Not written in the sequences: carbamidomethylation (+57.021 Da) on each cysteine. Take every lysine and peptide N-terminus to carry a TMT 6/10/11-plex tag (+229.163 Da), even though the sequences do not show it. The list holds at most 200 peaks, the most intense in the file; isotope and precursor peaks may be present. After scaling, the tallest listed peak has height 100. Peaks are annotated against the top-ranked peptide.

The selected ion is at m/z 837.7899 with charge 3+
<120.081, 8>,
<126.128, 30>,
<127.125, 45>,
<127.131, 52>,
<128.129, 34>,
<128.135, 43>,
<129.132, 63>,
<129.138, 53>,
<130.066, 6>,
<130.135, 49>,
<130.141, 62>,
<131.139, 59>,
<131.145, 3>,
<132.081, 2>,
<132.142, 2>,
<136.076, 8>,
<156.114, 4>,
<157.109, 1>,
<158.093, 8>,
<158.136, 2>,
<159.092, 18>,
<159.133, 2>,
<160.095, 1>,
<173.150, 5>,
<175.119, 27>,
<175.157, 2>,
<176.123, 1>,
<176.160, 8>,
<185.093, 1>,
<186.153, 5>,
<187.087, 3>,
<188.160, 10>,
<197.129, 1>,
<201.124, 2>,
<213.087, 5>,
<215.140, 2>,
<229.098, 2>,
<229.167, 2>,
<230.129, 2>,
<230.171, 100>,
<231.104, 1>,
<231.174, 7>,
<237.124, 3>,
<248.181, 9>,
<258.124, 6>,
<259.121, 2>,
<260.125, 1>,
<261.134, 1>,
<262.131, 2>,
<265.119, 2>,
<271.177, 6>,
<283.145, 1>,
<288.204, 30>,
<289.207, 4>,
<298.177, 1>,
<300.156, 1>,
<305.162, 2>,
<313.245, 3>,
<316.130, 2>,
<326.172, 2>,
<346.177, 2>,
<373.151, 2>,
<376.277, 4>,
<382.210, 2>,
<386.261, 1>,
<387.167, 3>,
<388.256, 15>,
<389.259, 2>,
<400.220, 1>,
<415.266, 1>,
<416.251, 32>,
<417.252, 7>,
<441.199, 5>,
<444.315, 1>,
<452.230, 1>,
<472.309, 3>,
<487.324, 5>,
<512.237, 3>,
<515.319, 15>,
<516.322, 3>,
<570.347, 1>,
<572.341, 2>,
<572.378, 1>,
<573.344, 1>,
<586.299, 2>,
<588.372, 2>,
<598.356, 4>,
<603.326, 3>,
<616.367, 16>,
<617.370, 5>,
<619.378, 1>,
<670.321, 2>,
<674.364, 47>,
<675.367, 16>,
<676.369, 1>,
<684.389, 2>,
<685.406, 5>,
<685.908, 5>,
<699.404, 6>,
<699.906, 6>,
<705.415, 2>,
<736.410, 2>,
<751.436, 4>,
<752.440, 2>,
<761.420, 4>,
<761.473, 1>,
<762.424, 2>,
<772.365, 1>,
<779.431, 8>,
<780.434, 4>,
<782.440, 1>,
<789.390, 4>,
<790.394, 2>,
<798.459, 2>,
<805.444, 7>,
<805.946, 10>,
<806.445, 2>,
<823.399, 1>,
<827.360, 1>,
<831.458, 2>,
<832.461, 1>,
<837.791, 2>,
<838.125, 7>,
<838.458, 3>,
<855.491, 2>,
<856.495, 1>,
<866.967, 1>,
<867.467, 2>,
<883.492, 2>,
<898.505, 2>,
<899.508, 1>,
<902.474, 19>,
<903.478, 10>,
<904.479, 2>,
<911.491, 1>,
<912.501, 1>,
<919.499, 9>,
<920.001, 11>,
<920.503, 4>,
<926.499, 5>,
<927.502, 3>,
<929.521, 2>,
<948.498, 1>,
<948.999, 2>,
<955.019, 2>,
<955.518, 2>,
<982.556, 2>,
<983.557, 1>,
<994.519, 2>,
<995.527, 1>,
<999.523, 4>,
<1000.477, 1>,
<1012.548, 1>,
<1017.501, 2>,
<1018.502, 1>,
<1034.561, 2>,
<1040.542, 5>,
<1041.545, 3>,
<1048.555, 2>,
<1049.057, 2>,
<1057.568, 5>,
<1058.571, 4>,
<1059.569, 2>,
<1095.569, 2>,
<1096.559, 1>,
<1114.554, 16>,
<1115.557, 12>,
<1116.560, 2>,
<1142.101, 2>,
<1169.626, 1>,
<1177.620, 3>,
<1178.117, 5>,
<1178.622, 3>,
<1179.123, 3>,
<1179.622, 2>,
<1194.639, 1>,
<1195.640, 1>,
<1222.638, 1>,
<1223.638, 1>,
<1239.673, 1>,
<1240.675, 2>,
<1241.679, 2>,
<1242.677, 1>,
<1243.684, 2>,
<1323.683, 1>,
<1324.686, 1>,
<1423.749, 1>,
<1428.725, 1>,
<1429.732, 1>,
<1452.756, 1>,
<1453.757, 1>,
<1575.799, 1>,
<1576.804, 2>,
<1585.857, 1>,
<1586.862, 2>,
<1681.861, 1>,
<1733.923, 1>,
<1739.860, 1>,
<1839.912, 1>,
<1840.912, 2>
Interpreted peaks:
  175.119 y1 +R
  288.204 y2 +L
  603.326 y4 +WE
  674.364 y5 +A
  789.390 y6 +D
  902.474 y7 +I
  1017.501 y8 +D
  1114.554 y9 +P
  736.410 y10 2+ +K
  1585.857 y11 +N
  866.967 y12 2+ +F
  948.498 y13 2+ +Y
  1048.555 y15 2+ +VT
  416.251 b1 +W
  515.319 b2 +V
  616.367 b3 +T
  779.431 b4 +Y
  926.499 b5 +F
  1040.542 b6 +N
  699.404 b7 2+ +K
  805.444 b9 2+ +PD
  919.499 b11 2+ +ID
  955.019 b12 2+ +A
  157.109 y1-H2O
  158.093 y1-NH3
  271.177 y2-NH3
  400.220 y3-NH3
  586.299 y4-NH3
  772.365 y6-NH3
  1000.477 y8-NH3
  598.356 b3-H2O
  761.420 b4-H2O
  388.256 a1
  487.324 a2
  588.372 a3
  751.436 a4
  898.505 a5
  1012.548 a6
  837.791 p 3+
  185.093 internal PD-CO
  201.124 internal VT
  213.087 internal PD
  230.129 internal AW-CO
  237.124 internal TY-CO
  258.124 internal AW
  265.119 internal TY
  300.156 internal IDA
  316.130 internal WE
  326.172 internal PDI
  373.151 internal DAW
  387.167 internal AWE
  441.199 internal PDID
  444.315 internal NK-CO
  472.309 internal NK
  512.237 internal PDIDA
  570.347 internal KPD
  619.378 internal FNK
  684.389 internal NKPD
  782.440 internal YFNK
  120.081 imm(F)
  136.076 imm(Y)
  159.092 imm(W)
  230.171 tag ion
  126.128 reporter ion
  127.125 reporter ion
  127.131 reporter ion
  128.129 reporter ion
  128.135 reporter ion
  129.132 reporter ion
  129.138 reporter ion
  130.135 reporter ion
  130.141 reporter ion
  131.139 reporter ion
  131.145 reporter ion
  132.142 reporter ion 13C
  160.095 imm(W) 13C
  176.123 y1 13C
  231.174 tag ion 13C
  289.207 y2 13C
  389.259 a1 13C
  417.252 b1 13C
  516.322 b2 13C
  617.370 b3 13C
  675.367 y5 13C
  676.369 y5 13C2
  699.906 b7 2+ 13C
  752.440 a4 13C
  762.424 b4-H2O 13C
  780.434 b4 13C
  790.394 y6 13C
  805.946 b9 2+ 13C
  806.445 b9 2+ 13C2
  867.467 y12 2+ 13C
  899.508 a5 13C
  903.478 y7 13C
  904.479 y7 13C2
  920.001 b11 2+ 13C
  920.503 b11 2+ 13C2
  927.502 b5 13C
  948.999 y13 2+ 13C
  955.518 b12 2+ 13C
  1018.502 y8 13C
  1041.545 b6 13C
  1049.057 y15 2+ 13C
  1115.557 y9 13C
  1116.560 y9 13C2
  1586.862 y11 13C
Peptide: WVTYFNKPDIDAWELR (almost certain, 99%)
Modified residues: only the fixed ones; Elemental formula: C114[13C]8H177N25[15N]2O30; Explained intensity: 84%; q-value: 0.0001; Protein's organism: Mus musculus; Precursor neutral mass: 2510.348 Da; Residues the ladder does not order: W13-E14

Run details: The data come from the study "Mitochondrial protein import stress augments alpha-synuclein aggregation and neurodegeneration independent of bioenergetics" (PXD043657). The sample was taken from Mus musculus. Experimental condition: material: spinal cord, Triton X-100 insoluble fraction; extract: 0.5% Triton X-100 insoluble fraction. The proteins had been digested by trypsin. The mass spectrometer used for acquisition was Orbitrap Fusion Lumos.